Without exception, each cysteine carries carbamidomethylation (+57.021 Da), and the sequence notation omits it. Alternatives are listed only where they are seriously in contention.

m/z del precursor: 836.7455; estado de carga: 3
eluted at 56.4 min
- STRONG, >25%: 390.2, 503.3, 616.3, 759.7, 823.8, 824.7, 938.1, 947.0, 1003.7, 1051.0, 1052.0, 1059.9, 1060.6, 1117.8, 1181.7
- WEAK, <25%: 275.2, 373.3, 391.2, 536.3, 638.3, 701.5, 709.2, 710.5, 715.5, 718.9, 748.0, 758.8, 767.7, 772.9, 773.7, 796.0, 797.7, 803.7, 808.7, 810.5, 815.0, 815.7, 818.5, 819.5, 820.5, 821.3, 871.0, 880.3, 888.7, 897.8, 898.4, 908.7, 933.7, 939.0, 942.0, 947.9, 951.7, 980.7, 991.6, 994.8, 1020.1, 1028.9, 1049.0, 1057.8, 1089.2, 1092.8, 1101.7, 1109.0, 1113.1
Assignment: THLYTLVM[Oxidation]NPDDTFEVLIDQK
Posterior probability: 95%
Chemical formula: C112H174N26O37S
Calculated mass: 2507.2254 Da
Precursor mass error: -4.3 ppm
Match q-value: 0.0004
Protein: Calmegin (Clgn, P52194)
Taxon: Mus musculus
Order not fixed by the main ion series: T1-M8, P10-D12, F14-E15, V16-L17
Explained peaks:
  275.2 y2
  390.2 y3
  503.3 y4
  616.3 y5 or b5
  709.2 b12^2
  710.5 y12^2
  715.5 y6
  759.7 b13^2
  767.7 y13^2
  823.8 b14-H2O^2
  938.1 b16-H2O^2 or y16-H2O^2
  947.0 y16^2 or b16^2
  991.6 y8
  1003.7 b17^2
  1051.0 b18-H2O^2
  1059.9 b18^2
  1117.8 b19^2
  1181.7 b20^2

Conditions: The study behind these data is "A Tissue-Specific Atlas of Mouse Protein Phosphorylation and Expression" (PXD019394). The analysed material came from Mus musculus. Conditions of this sample: run type: fraction series; material: testis; extract: phosphopeptides, SCX-IMAC enrichment; fraction: 11. enzyme=trypsin. Acquisition: CID on LTQ Orbitrap. Fragments were measured at unit resolution, so match them within 0.5 m/z.